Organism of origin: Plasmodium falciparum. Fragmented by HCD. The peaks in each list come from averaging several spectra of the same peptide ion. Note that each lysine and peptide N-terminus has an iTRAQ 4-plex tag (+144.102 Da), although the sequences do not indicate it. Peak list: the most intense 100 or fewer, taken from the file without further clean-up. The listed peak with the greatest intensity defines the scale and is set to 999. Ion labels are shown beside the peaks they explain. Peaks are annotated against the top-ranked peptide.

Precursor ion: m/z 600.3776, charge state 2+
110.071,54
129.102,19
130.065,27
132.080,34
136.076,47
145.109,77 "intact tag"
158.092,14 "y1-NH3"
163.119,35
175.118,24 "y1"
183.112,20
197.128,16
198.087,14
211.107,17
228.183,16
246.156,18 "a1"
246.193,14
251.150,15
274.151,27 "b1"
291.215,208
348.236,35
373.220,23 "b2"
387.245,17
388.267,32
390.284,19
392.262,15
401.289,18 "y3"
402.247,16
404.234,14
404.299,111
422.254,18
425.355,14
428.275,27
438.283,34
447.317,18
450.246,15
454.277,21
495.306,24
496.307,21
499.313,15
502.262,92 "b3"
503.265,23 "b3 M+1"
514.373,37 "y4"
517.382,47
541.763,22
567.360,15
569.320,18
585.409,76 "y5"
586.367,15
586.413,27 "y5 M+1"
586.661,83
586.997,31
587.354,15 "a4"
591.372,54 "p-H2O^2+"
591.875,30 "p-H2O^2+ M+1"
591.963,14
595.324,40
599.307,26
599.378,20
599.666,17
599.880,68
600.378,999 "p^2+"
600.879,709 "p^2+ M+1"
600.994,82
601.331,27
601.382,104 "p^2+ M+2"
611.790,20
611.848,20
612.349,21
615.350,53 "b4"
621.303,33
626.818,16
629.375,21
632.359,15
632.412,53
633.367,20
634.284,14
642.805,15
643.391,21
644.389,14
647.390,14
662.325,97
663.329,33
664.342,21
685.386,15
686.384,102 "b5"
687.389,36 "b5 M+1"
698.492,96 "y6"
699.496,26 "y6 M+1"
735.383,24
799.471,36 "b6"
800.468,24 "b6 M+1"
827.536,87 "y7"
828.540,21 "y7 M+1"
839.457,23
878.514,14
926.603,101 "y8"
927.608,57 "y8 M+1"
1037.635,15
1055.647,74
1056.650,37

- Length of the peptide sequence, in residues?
  Length: 9 residues.

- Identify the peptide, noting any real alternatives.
  EVELALLLR
Confidence in the match: 99%